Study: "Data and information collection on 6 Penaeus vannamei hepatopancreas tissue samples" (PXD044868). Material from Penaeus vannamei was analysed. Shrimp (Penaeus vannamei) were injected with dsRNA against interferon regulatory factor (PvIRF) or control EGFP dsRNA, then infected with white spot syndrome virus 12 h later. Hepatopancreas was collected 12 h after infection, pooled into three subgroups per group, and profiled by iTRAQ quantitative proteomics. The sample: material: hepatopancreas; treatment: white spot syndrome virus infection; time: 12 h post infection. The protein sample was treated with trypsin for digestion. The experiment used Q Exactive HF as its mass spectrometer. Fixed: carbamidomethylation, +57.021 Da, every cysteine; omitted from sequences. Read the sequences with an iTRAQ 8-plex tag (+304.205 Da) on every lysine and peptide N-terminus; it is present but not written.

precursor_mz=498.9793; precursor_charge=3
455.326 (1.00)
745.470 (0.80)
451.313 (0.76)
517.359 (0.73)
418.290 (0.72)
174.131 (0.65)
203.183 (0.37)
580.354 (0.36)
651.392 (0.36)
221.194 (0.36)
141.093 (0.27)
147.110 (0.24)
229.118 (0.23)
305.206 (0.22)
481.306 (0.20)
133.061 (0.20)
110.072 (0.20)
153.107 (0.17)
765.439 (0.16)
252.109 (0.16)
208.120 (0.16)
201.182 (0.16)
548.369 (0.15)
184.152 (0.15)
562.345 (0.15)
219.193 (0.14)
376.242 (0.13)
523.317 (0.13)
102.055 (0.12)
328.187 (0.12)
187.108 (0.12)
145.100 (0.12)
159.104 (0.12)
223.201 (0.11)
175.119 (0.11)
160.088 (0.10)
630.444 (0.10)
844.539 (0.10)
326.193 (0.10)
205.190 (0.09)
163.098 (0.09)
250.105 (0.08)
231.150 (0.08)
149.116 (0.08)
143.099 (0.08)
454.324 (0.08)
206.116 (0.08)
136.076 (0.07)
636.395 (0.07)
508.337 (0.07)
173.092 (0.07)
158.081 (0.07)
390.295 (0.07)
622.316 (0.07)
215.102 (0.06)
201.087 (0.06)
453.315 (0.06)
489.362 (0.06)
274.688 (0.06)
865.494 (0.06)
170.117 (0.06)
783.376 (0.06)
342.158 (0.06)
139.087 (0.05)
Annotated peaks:
102.055: imm. E
390.295: a_1
418.290: b_1
451.313: y_1
489.362: a_2
517.359: b_2
562.345: y_2-H2O
580.354: y_2
630.444: b_3
651.392: y_3
745.470: b_4
844.539: b_5
865.494: y_5
Putative peptide: LVIDVAEK - very high, 99%
Mods: only the fixed ones
Bonds covered: 7 of 7
Source protein: Putative vanin-like protein 1 (C7M84_010295, A0A3R7Q8P6)
Protein positions: 159-166
Termini: one end was not made by the enzyme